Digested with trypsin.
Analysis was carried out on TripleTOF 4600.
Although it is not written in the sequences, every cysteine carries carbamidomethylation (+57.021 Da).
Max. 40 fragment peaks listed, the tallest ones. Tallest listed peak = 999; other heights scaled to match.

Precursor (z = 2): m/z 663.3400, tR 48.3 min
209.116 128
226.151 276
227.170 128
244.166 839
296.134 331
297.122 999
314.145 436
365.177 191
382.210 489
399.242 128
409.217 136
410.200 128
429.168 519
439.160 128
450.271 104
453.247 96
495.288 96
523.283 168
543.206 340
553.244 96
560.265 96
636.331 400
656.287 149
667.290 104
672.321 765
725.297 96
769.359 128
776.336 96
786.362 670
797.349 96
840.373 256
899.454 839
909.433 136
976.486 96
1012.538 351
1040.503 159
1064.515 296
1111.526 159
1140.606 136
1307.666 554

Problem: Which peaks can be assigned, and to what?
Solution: {"y2 +PK": 244.17, "y6": 672.32, "y7 +N": 786.36, "y8 +I": 899.45, "y9 +I": 1012.54, "y10 +Q": 1140.61, "b3 +QGQ": 314.15, "b3-H2O": 296.13, "b3-NH3": 297.12, "b4-H2O": 409.22, "b4-NH3": 410.20, "b5-NH3": 523.28, "b10-H2O": 1064.52}

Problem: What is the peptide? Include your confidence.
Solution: QGQIINPSEDPK (prob. 99%)

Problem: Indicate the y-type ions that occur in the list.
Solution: y2, y6, y7, y8, y9 and y10.

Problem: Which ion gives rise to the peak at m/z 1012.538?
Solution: At m/z 1012.538: y9, corresponding to the last 9 residues (IINPSEDPK), charge 1+.

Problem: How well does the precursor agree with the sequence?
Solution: Against the calculated m/z of 663.3384, the error is +2.4 ppm.

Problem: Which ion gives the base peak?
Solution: m/z 297.122: b3-NH3, the first 3 residues (QGQ), charge 1+ after loss of ammonia.